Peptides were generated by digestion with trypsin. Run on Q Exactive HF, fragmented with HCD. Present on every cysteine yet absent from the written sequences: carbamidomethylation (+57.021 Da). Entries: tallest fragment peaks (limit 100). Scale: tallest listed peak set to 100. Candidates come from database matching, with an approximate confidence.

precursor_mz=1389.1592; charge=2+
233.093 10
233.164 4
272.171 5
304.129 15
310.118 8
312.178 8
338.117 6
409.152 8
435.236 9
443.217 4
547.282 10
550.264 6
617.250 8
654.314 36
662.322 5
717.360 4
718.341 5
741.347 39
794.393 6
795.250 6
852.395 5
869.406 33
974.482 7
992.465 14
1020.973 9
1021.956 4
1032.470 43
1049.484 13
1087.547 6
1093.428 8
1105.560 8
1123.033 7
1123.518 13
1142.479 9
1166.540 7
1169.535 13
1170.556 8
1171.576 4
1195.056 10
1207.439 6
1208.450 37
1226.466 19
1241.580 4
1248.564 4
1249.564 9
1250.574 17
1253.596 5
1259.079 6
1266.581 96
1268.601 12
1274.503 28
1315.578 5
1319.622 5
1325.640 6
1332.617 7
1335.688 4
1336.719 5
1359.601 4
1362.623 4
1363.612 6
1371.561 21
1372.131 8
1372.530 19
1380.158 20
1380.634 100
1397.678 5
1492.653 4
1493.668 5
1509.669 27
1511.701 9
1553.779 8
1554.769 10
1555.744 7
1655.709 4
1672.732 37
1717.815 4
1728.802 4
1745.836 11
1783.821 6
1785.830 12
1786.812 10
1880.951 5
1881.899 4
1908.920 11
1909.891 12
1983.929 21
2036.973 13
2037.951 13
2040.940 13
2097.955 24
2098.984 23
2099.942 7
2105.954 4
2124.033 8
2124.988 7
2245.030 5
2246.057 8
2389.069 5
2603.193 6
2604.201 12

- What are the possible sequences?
  IFQGSFGGPTLYENPHYQSPNMHR
Assignment confidence: high
Other candidates: none found

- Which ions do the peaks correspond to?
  {"312.178": "y2+ +HR", "443.217": "y3+ +M", "654.314": "y5+ +PN", "741.347": "y6+ +S", "869.406": "y7+ +Q", "1032.470": "y8+ +Y", "1169.535": "y9+ +H", "1266.581": "y10+ +P", "1380.634": "y11+ +N", "1509.669": "y12+ +E", "1672.732": "y13+ +Y", "1785.830": "y14+ +L", "1983.929": "y16+ +PT", "2040.940": "y17+ +G", "1020.973": "y17++", "2097.955": "y18+ +G", "1049.484": "y18++", "2245.030": "y19+ +F", "1123.033": "y19++", "1166.540": "y20++ +S", "2389.069": "y21+ +G", "1195.056": "y21++", "1259.079": "y22++ +Q", "1332.617": "y23++ +F", "794.393": "b8+", "992.465": "b10+ +PT", "1105.560": "b11+ +L", "1397.678": "b13+ +YE", "1511.701": "b14+ +N", "1745.836": "b16+ +PH", "1908.920": "b17+ +Y", "2036.973": "b18+ +Q", "2603.193": "b23+", "852.395": "y7-NH3+", "1248.564": "y10-H2O+", "1249.564": "y10-NH3+", "1362.623": "y11-H2O+", "1363.612": "y11-NH3+", "1492.653": "y12-NH3+", "1655.709": "y13-NH3+", "1250.574": "y22-NH3++", "662.322": "b6-H2O+", "974.482": "b10-H2O+", "1087.547": "b11-H2O+", "1728.802": "b16-NH3+", "2105.954": "b19-H2O+", "233.164": "a2+", "1380.158": "parent-H2O++", "718.341": "PTLYEN internal", "1493.668": "y12-NH3+ isotope", "2604.201": "b23+ isotope"}

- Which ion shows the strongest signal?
  The signal at m/z 1380.634 corresponds to y11+, namely the last 11 residues (NPHYQSPNMHR), charge 1+.

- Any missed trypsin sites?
  None.

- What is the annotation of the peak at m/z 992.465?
  m/z: 992.465 | Ion: b10+ | Description: the first 10 residues (IFQGSFGGPT), charge 1+

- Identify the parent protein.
  Ribosome biogenesis protein BRX1 homolog (BRIX1, Q8TDN6), residues 243 to 266.